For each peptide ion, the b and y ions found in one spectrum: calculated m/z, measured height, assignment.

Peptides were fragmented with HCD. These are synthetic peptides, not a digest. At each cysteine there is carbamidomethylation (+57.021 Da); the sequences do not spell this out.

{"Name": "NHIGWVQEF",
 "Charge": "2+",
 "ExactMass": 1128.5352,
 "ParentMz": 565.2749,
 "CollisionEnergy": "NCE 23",
 "peak_list": [[166.086, 53.0, "y1"], [252.109, 8.0, "b2"], [295.129, 34.0, "y2"], [354.185, 11.0, "b6++"], [365.193, 7.0, "b3"], [418.214, 25.0, "b7++"], [422.215, 5.0, "b4"], [423.187, 19.0, "y3"], [482.735, 40.0, "b8++"], [522.256, 8.0, "y4"], [608.294, 37.0, "b5"], [707.362, 81.0, "b6"], [835.421, 100.0, "b7"], [878.441, 2.0, "y7"], [964.464, 55.0, "b8"]]}

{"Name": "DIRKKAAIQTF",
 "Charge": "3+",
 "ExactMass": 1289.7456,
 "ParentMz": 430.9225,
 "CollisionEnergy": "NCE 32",
 "peak_list": [[166.086, 100.0, "y1"], [229.118, 4.0, "b2"], [267.134, 27.0, "y2"], [321.208, 6.0, "b5++"], [356.727, 2.0, "b6++"], [385.219, 7.0, "b3"], [392.245, 20.0, "b7++"], [448.787, 53.0, "b8++"], [453.774, 4.0, "y8++"], [512.817, 24.0, "b9++"], [513.314, 21.0, "b4"], [531.825, 7.0, "y9++"], [563.341, 10.0, "b10++"], [641.409, 7.0, "b5"], [712.446, 6.0, "b6"], [783.484, 15.0, "b7"], [896.568, 7.0, "b8"]]}

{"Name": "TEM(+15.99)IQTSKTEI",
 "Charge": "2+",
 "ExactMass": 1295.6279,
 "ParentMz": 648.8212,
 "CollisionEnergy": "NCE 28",
 "peak_list": [[132.102, 21.0, "y1"], [231.098, 89.0, "b2"], [362.192, 15.0, "y3"], [378.133, 100.0, "b3"], [468.229, 17.0, "b8++"], [490.287, 20.0, "y4"], [491.217, 40.0, "b4"], [518.753, 14.0, "b9++"], [533.776, 24.0, "y9++"], [577.319, 32.0, "y5"], [583.274, 30.0, "b10++"], [619.276, 22.0, "b5"], [678.367, 74.0, "y6"], [720.323, 13.0, "b6"], [806.425, 83.0, "y7"], [919.509, 67.0, "y8"], [935.450, 29.0, "b8"], [1036.498, 26.0, "b9"], [1066.545, 52.0, "y9"], [1165.541, 32.0, "b10"]]}

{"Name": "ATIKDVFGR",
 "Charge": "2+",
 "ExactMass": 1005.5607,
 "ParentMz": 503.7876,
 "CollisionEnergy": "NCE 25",
 "peak_list": [[173.092, 16.0, "b2"], [175.119, 5.0, "y1"], [232.140, 5.0, "y2"], [286.176, 2.0, "b3"], [361.203, 35.0, "y6++"], [379.209, 13.0, "y3"], [414.271, 3.0, "b4"], [417.745, 63.0, "y7++"], [468.269, 34.0, "y8++"], [478.277, 29.0, "y4"], [529.298, 14.0, "b5"], [593.304, 100.0, "y5"], [628.366, 5.0, "b6"], [721.399, 74.0, "y6"], [775.435, 3.0, "b7"], [832.456, 1.0, "b8"], [834.483, 26.0, "y7"]]}

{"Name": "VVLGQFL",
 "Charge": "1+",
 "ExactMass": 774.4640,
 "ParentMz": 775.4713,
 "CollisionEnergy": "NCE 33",
 "peak_list": [[132.102, 28.0, "y1"], [199.144, 100.0, "b2"], [279.170, 74.0, "y2"], [312.228, 36.0, "b3"], [369.250, 23.0, "b4"], [407.229, 11.0, "y3"], [497.308, 23.0, "b5"], [577.334, 16.0, "y5"], [644.377, 17.0, "b6"]]}